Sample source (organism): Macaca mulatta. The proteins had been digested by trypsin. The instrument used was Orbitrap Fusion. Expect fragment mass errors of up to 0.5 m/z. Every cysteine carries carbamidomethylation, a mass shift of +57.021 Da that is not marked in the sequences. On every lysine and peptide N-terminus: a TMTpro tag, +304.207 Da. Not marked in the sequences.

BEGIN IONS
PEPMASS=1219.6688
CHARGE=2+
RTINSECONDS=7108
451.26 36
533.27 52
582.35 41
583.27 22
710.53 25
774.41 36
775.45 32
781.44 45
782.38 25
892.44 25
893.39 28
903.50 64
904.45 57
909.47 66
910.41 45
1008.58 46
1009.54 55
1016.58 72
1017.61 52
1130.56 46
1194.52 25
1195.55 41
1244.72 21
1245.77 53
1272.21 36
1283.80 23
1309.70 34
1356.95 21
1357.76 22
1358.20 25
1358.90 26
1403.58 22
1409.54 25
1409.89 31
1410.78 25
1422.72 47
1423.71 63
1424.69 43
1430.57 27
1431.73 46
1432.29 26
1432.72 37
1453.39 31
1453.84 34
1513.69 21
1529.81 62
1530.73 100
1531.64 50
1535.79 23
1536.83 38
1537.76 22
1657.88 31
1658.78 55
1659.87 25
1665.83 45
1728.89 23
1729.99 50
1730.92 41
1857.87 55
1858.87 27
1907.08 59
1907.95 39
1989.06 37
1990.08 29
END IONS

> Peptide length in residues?
It contains 15 residues.

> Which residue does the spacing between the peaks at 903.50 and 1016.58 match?
Taking the difference yields 113.08, in agreement with leucine or isoleucine (L/I), residue mass 113.08.

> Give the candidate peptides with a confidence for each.
LDLQEINNWVQAQMK (0.99)

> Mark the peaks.
y1+ at 451.26, b2+ at 533.27, y2+ at 582.35, y3+ at 710.53, b4+ at 774.41, y4+ at 781.44, y4+ isotope at 782.38, y5-NH3+ at 892.44, b5+ at 903.50, y5+ at 909.47, y5+ isotope at 910.41, y6+ at 1008.58, b6+ at 1016.58, b6+ isotope at 1017.61, b7+ at 1130.56, y7+ at 1194.52, b8+ at 1244.72, y9+ at 1422.72, b10+ at 1529.81, y10+ at 1535.79, b11+ at 1657.88, b12+ at 1728.89

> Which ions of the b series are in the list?
b2, b4, b5, b6, b7, b8, b10, b11 and b12.